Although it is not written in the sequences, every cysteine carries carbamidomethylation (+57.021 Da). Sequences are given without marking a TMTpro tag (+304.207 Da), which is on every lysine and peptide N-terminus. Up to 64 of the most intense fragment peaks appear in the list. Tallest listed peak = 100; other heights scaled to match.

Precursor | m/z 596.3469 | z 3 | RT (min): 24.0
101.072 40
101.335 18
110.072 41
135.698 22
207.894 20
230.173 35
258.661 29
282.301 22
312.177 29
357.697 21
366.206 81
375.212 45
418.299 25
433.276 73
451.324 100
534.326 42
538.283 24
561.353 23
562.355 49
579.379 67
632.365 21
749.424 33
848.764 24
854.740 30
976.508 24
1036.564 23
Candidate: QTQSASSTLQK (99%)
Cleavages seen: 5 of 10 | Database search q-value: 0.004 | Protein's organism: Mus musculus | Neutral mass: 1786.019 Da | Order not fixed by the main ion series: Q3-S4, A5-L9
Marked peaks: 451.324 y1 | 433.276 b1 | 579.379 y2 | 562.355 y2-NH3 | 534.326 b2 | 101.072 imm(Q) | 749.424 b4 | 976.508 b7-H2O

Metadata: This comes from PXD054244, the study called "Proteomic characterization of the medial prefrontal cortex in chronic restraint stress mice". Sample organism: Mus musculus. Experimental condition: material: medial prefrontal cortex. Proteins were subjected to digestion with trypsin. The spectra were recorded on Orbitrap Fusion Lumos.